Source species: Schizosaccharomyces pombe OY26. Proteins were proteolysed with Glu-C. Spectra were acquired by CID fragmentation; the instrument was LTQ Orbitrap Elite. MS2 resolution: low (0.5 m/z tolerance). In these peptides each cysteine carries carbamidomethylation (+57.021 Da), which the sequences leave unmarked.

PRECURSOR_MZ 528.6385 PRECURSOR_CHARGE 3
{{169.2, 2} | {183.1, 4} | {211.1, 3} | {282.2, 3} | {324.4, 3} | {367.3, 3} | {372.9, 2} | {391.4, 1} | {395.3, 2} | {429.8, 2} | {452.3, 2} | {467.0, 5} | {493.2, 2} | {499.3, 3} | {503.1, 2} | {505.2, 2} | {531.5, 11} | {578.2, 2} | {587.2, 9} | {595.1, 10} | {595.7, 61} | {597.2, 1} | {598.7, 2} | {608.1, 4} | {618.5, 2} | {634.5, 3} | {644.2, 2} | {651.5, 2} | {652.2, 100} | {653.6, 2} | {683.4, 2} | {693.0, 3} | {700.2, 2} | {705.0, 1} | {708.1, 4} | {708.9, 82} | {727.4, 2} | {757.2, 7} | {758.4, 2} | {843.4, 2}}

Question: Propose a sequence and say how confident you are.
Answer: APLLQGFLGRNLRE
P(correct): 99%

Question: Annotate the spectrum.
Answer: 282.2: b3+ | 367.3: a4+ | 395.3: b4+ | 503.1: y8++ | 531.5: y9++ or y4+ | 587.2: y10-NH3++ | 595.7: y10++ | 652.2: y11++ | 708.9: y12++ | 757.2: y13++

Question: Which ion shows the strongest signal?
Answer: Peak m/z 652.2 -> y11++: the last 11 residues (LQGFLGRNLRE), charge 2+.

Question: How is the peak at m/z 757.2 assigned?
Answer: m/z 757.2 is assigned as y13++, that is, the last 13 residues (PLLQGFLGRNLRE), charge 2+.

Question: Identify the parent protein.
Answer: S-methyl-5'-thioadenosine phosphorylase (SPAC16C9.02c, Q09816), residues 262 to 275.